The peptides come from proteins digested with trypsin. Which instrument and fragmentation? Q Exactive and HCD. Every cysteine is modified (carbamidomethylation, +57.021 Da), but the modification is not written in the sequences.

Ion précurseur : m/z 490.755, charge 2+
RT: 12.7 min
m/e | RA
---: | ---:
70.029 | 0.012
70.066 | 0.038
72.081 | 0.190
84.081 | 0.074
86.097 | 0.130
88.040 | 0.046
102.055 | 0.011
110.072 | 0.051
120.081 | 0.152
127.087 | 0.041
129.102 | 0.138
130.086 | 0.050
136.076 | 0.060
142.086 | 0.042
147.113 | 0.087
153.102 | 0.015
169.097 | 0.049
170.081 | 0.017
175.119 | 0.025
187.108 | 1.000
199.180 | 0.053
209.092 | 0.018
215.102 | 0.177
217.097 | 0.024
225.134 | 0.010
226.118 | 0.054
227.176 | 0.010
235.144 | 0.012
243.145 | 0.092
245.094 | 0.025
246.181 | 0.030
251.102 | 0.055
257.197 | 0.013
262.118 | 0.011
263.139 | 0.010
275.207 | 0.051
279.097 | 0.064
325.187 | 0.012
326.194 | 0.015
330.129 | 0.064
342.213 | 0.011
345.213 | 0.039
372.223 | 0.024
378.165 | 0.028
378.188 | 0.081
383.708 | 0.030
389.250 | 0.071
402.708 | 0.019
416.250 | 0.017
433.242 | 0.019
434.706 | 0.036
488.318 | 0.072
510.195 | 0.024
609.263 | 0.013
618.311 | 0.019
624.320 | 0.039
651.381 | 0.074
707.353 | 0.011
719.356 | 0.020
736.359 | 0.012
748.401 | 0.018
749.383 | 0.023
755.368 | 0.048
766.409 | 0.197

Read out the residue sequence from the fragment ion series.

From precursor m/z 490.755 and charge 2+, the neutral mass comes to 979.495 Da.

y series | from C-terminus | start H2O + H+ (19.018):
y1 147.113: +128.095 = K
y2 275.207: +128.094 = K
y3 389.250: +114.043 = N
y4 488.318: +99.068 = V
y5 651.381: +163.063 = Y
y6 766.409: +115.028 = D
Last y -> MH+ (whole peptide): 214.09 = a gap, perhaps D + V

In the b series, reading runs from the N-terminus and begins at a proton (1.007):
b2 215.102: +214.095 = a gap, perhaps D + V
b3 330.129: +115.027 = D

Partial sequence: <214.095>DYVNKK.

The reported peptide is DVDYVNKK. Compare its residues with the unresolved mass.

DV weighs 214.095, for the gap of 214.095.
The whole peptide comes to 979.497 Da, against 979.495 measured.

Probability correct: 99%
Labelled peaks: 72.081 Imm-V | 84.081 Imm-K-NH3 | 88.040 a(1) | 129.102 y(1)-H2O | 130.086 y(1)-NH3 | 136.076 Imm-Y | 147.113 y(1) | 187.108 a(2) | 215.102 b(2) | 235.144 int(YV-CO) | 243.145 int(NK) | 251.102 int(DY-CO) | 257.197 y(2)-H2O | 263.139 int(YV) | 275.207 y(2) | 279.097 int(DY) | 326.194 y(5)(2+) | 330.129 b(3) | 342.213 int(VNK) | 372.223 y(3)-NH3 | 378.165 int(VDY) | 383.708 y(6)(2+) | 389.250 y(3) | 433.242 y(7)(2+) | 488.318 y(4) | 651.381 y(5) | 748.401 y(6)-H2O | 749.383 y(6)-NH3 | 766.409 y(6)